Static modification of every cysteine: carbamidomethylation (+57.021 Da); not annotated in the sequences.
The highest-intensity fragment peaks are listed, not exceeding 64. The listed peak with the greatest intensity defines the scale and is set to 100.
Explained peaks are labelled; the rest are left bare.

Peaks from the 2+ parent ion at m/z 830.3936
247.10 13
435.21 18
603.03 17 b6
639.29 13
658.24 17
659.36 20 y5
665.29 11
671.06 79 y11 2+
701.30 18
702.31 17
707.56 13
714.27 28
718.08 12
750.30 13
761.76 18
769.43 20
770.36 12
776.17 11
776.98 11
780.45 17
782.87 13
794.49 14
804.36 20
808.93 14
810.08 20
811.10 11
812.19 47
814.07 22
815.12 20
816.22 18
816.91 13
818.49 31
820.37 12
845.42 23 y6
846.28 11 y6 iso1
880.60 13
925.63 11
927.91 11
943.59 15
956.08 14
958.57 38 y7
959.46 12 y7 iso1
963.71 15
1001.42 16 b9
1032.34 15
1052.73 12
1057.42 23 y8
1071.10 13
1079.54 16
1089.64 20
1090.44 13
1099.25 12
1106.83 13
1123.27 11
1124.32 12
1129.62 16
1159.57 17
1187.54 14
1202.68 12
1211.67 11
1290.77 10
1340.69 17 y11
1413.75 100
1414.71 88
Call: DGFPDAVIWNPWDK
Est. probability: 90%
Mass error: -0.2 ppm; Backbone bonds with an ion: 5 of 13; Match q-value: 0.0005; Source protein: glucose-6-phosphate 1-epimerase (KP509_24G045200, A0A8T2RUH7); Position in protein: 251-264; Precursor neutral mass: 1658.773 Da

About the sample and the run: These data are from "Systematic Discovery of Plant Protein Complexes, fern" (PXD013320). Origin (species): Ceratopteris richardii. Experimental condition: run type: fraction series; material: frond extract; extract: native extract, size exclusion chromatography. The protease used was trypsin. Spectra from Orbitrap Fusion. The fragment scans are low resolution (about ±0.5 m/z).